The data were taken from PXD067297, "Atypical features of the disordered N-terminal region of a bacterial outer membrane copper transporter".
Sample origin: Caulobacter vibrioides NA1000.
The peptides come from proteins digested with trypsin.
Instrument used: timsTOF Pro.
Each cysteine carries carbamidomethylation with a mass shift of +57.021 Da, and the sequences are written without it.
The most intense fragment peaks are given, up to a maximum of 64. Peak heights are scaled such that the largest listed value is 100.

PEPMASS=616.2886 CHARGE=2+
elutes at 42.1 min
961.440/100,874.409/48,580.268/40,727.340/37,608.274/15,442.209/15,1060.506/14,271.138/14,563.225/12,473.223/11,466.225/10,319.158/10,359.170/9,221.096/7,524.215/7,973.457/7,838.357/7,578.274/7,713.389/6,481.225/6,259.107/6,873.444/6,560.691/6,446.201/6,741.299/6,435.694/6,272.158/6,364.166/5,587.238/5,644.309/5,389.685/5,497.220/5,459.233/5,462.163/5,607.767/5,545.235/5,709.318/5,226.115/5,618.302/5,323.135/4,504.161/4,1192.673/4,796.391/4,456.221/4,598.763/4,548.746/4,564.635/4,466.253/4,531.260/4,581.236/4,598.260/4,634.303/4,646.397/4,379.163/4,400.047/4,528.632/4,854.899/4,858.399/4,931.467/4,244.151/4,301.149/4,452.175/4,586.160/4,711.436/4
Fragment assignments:
m/z 319.16: y3
m/z 466.23: y4
m/z 580.27: y5
m/z 727.34: y6
m/z 874.41: y7
m/z 961.44: y8
m/z 481.23: y8++
m/z 1060.51: y9
m/z 271.14: b3
m/z 301.15: y3-H2O
m/z 709.32: y6-H2O
m/z 634.30: b6-H2O
m/z 607.77: precursor-NH3++
m/z 524.22: int(FNFD)
Top hit: GNVSFFNFDGK
Match confidence: confident
Chemical formula: C57H78N14O17; Monoisotopic mass: 1230.5669 Da; Precursor mass error: -3.5 ppm; Explained intensity: 52%; Bonds covered: 7 of 10; Measured neutral mass: 1230.563 Da; Specificity: one end was not made by the enzyme; Stretches of unproven order: G1-N2, D9-K11